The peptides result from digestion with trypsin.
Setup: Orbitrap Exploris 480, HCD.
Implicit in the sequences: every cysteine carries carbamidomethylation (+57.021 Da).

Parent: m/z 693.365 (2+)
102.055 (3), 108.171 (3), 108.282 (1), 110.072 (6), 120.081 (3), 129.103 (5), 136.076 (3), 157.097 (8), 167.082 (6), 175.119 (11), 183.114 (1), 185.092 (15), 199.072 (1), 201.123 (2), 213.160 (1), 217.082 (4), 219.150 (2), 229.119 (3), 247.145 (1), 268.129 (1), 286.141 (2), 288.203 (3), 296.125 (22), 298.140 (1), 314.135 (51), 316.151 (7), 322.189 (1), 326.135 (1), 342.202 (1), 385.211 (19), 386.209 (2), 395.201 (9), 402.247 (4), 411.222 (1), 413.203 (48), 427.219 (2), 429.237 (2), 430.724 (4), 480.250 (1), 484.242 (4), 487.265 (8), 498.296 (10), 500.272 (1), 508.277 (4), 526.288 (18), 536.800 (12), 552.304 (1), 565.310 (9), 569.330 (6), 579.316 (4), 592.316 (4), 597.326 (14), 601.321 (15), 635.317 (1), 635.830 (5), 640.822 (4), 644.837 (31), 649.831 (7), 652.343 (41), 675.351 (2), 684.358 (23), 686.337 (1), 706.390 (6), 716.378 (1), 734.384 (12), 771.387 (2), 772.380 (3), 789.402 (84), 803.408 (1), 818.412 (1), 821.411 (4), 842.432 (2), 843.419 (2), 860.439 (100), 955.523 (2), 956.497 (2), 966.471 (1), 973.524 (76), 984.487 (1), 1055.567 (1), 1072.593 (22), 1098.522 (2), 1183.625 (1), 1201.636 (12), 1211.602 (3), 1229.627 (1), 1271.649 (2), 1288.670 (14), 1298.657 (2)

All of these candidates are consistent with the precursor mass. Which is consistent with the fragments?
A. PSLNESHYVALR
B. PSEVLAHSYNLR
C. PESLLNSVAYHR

(B)

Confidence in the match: confident
Fragment matches: 102.06 = E immonium | 110.07 = H immonium | 136.08 = Y immonium | 157.10 = a2 | 167.08 = b2-H2O | 175.12 = y1 | 185.09 = b2 | 199.07 = int SE-H2O | 201.12 = int EV-CO | 213.16 = int VL | 217.08 = int SE | 229.12 = int EV | 286.14 = a3 | 288.20 = y2 | 296.13 = b3-H2O | 298.14 = int SEV-H2O | 314.14 = b3 | 316.15 = int SEV | 322.19 = int LAH | 342.20 = int EVL | 385.21 = a4 | 395.20 = y6++ | 402.25 = y3 | 413.20 = b4 | 429.24 = int SEVL | 430.72 = y7++ | 487.27 = y8++ | 498.30 = a5 | 508.28 = b5-H2O | 526.29 = b5 | 536.80 = y9++ | 565.31 = y4 | 569.33 = a6 | 579.32 = b6-H2O | 592.32 = y10-H2O++ | 597.33 = b6 | 601.32 = y10++ | 635.32 = y5-NH3 | 635.83 = y11-H2O++ | 644.84 = y11++ | 652.34 = y5 | 684.36 = prec-H2O++ | 706.39 = a7 | 716.38 = b7-H2O | 734.38 = b7 | 771.39 = y6-H2O | 772.38 = y6-NH3 | 789.40 = y6 | 803.41 = b8-H2O | 821.41 = b8 | 842.43 = y7-H2O | 843.42 = y7-NH3 | 860.44 = y7 | 956.50 = y8-NH3 | 966.47 = b9-H2O | 973.52 = y8 | 984.49 = b9 | 1055.57 = y9-NH3 | 1072.59 = y9 | 1098.52 = b10 | 1183.63 = y10-H2O | 1201.64 = y10 | 1211.60 = b11 | 1271.65 = y11-NH3 | 1288.67 = y11